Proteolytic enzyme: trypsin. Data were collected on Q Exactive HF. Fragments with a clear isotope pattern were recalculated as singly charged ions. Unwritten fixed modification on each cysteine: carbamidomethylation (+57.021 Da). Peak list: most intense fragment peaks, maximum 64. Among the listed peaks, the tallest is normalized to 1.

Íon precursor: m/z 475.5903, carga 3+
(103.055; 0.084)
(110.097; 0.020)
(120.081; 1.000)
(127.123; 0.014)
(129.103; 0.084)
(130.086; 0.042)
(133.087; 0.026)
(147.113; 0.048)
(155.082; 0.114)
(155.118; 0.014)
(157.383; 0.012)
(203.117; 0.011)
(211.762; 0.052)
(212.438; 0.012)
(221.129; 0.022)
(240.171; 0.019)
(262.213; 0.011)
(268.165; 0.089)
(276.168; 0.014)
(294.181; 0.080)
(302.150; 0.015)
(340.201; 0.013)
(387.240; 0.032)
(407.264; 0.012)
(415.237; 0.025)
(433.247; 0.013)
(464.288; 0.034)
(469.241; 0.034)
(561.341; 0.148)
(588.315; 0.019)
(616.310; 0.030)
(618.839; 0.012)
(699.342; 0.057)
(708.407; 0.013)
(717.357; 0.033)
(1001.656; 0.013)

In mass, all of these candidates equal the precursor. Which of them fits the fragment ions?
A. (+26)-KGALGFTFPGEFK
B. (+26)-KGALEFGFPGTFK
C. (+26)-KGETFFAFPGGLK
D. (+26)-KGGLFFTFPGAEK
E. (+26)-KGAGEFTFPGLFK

E, peptide (+26)-KGAGEFTFPGLFK.

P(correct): 0.90
Fragment matches: 147.113: y1; 294.181: y2; 407.264: y3; 464.288: y4; 561.341: y5; 708.407: y6; 155.118: b1; 340.201: b4; 469.241: b5; 616.310: b6; 717.357: b7; 129.103: y1-18; 130.086: y1-17; 133.087: b3-18^2+; 699.342: b7-18; 127.123: a1; 588.315: a6; 155.082: int PG; 268.165: int PGL; 302.150: int FPG; 415.237: int FPGL; 120.081: F immonium